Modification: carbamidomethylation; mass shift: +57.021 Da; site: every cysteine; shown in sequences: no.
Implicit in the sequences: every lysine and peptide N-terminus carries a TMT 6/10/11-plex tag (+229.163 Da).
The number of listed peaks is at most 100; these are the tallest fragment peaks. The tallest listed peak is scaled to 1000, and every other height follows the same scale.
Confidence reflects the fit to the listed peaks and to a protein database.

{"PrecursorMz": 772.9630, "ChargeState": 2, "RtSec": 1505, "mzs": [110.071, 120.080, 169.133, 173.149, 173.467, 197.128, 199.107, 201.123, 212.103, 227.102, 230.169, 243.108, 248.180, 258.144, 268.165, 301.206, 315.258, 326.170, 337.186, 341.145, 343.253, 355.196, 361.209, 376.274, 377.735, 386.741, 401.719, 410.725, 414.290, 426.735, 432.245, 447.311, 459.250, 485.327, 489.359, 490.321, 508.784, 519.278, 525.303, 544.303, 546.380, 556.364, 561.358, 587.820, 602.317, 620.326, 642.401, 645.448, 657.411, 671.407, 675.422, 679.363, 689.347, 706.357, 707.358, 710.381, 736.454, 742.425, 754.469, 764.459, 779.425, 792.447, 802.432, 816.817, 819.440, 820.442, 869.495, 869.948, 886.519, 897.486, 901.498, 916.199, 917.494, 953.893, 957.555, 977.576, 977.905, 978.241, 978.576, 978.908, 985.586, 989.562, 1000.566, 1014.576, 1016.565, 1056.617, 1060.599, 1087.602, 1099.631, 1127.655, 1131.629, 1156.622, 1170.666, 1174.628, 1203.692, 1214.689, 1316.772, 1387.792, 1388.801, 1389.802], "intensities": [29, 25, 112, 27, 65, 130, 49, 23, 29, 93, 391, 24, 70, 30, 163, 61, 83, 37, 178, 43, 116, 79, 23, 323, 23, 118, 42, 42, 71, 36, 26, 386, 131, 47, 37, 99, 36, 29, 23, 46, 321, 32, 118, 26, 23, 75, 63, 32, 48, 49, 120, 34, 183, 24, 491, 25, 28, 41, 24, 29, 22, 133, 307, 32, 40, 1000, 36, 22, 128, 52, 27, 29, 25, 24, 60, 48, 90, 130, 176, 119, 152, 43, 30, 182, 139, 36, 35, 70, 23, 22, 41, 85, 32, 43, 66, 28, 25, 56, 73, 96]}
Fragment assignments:
- y1 +K, 376.274
- y2 +I, 489.359
- y6, 989.562
- y7 +A, 1060.599
- y8 +A, 1131.629
- b1 +A, 301.206
- b2 +I, 414.290
- b3 +A, 485.327
- b4 +A, 556.364
- b6 +GE, 742.425
- intact tag, 230.169
Peptide: AIAAGEWQIK
Estimated confidence: 0.90
PTMs: only the fixed ones
Calculated mass: 1543.9128 Da
Bonds covered: 7 of 9
Organism: Chaetomium thermophilum
Neutral mass: 1543.911 Da
Residues the ladder does not order: G5-E6, W7-Q8

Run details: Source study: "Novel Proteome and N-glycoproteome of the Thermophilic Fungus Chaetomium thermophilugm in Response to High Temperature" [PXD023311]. The sample analysed here came from Thermochaetoides thermophila. Sample conditions: strain: CGMCC 3.17990; material: mycelium; medium: CCM medium; time: 3 days growth; temperature: 30, 50 and 55 °C mixed in one TMT set; fraction: 13. The digest was prepared with trypsin. Setup: Q Exactive Plus, HCD.